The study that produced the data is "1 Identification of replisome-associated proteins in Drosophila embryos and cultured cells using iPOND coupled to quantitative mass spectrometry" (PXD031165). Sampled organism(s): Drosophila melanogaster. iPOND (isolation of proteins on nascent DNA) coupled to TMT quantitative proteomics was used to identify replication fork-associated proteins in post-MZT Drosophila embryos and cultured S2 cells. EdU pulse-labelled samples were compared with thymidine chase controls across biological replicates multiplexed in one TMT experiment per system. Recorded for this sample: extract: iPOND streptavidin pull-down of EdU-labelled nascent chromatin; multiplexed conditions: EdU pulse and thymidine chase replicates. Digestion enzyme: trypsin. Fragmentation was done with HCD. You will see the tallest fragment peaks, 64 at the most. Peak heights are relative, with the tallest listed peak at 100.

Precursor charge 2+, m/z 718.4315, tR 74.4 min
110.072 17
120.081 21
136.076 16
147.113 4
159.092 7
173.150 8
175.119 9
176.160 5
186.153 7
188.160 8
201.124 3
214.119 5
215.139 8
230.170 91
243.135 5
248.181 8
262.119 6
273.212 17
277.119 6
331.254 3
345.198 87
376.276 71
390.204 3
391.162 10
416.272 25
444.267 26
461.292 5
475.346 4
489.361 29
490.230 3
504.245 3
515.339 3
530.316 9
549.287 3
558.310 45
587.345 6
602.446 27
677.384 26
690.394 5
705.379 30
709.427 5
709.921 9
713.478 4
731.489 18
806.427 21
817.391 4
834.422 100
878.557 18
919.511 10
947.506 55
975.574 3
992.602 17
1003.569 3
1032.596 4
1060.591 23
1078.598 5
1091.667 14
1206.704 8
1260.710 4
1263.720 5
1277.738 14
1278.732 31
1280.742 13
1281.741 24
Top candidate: [TMT6plex]-DVNFELIK[TMT6plex] (confidence 0.99)
Elemental formula: C61[13C]8H112N12[15N]2O18; Monoisotopic mass: 1434.8488 Da; Neutral mass: 1434.848 Da
Fragment ions: y1 at 376.276; y2 at 489.361; y3 at 602.446; y4 at 731.489; y5 at 878.557; y6 at 992.602; y7 at 1091.667; b1 at 345.198; b2 at 444.267; b3 at 558.310; b4 at 705.379; b5 at 834.422; b6 at 947.506; b7 at 1060.591; y4-H2O at 713.478; y6-NH3 at 975.574; b5-NH3 at 817.391; a2 at 416.272; a3 at 530.316; a4 at 677.384; a5 at 806.427; a6 at 919.511; a7 at 1032.596; precursor-H2O^2+ at 709.427; precursor-NH3^2+ at 709.921; internal VN at 214.119; internal EL-CO at 215.139; internal EL at 243.135; internal NF at 262.119; internal FE at 277.119; internal FEL at 390.204; internal NFE at 391.162; internal VNFE at 490.230; internal NFEL at 504.245; imm. F at 120.081; whole tag at 230.170